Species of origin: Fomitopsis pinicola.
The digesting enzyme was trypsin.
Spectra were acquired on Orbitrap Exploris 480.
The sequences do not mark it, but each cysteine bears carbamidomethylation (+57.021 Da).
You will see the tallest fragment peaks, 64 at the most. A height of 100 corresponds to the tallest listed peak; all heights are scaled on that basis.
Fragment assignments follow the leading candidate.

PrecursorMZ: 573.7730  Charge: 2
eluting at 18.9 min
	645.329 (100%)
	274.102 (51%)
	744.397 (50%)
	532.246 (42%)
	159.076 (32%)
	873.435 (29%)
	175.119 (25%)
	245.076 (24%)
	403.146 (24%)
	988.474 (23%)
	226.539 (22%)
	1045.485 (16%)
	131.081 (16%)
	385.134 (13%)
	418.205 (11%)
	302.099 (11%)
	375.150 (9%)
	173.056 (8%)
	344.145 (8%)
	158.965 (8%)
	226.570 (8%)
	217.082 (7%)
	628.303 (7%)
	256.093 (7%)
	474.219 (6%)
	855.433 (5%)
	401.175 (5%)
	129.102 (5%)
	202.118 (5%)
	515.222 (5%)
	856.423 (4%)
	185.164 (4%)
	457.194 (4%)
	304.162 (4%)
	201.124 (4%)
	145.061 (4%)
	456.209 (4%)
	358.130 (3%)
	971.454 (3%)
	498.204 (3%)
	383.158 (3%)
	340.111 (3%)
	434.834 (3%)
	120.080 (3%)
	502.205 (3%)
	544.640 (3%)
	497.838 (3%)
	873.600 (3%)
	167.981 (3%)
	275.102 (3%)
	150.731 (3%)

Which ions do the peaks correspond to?
131.081 [a2], 145.061 [int(GD-CO)], 159.076 [b2], 173.056 [int(GD)], 175.119 [y1], 217.082 [int(DE-CO)], 245.076 [int(DE)], 256.093 [b3-H2O], 274.102 [b3], 302.099 [int(GDE)], 304.162 [y2], 344.145 [int(DEV)], 375.150 [a4], 385.134 [b4-H2O], 401.175 [y3-NH3], 403.146 [b4], 418.205 [y3], 515.222 [y4-NH3], 532.246 [y4], 628.303 [y5-NH3], 645.329 [y5], 744.397 [y6], 855.433 [y7-H2O], 856.423 [y7-NH3], 873.435 [y7], 988.474 [y8], 1045.485 [y9]

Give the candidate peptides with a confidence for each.
TGDEVLNNER, 0.99